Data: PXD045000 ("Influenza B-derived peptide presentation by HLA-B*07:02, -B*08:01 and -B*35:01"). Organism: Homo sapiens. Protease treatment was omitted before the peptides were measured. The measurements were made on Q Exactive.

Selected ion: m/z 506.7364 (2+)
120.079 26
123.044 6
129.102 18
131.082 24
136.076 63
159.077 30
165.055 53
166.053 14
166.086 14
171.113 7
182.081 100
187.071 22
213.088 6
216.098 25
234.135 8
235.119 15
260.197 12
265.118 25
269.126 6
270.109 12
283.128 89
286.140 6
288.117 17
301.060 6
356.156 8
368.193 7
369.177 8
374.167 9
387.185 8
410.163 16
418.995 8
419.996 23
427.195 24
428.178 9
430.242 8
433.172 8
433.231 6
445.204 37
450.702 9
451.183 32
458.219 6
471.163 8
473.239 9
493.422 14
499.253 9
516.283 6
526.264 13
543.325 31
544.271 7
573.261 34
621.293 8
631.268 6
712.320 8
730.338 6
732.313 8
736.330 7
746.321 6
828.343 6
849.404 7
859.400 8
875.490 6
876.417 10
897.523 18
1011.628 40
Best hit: SASQAVGETY
Match confidence: 0.99
Formula: C42H65N11O18; Precursor mass error: +7.2 ppm; Cleavages seen: 6 of 9; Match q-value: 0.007; From protein: Sterol regulatory element-binding protein 2 (SREBF2, Q12772); Organism: Homo sapiens; Precursor neutral mass: 1011.458 Da; Residues whose order the peaks leave open: S1-A2, S3-Q4, G7-E8
Fragment matches:
182.08 y1
283.13 y2
159.08 b2
374.17 b4
445.20 b5
544.27 b6
730.34 b8
265.12 y2-H2O
451.18 y4-H2O
621.29 y6-H2O
356.16 b4-H2O
427.20 b5-H2O
428.18 b5-NH3
526.26 b6-H2O
712.32 b8-H2O
131.08 a2
171.11 internal-AV
187.07 internal-GE
216.10 internal-SQ
270.11 internal-GET-H2O
286.14 internal-VGE
288.12 internal-GET
387.19 internal-VGET
136.08 imm. Y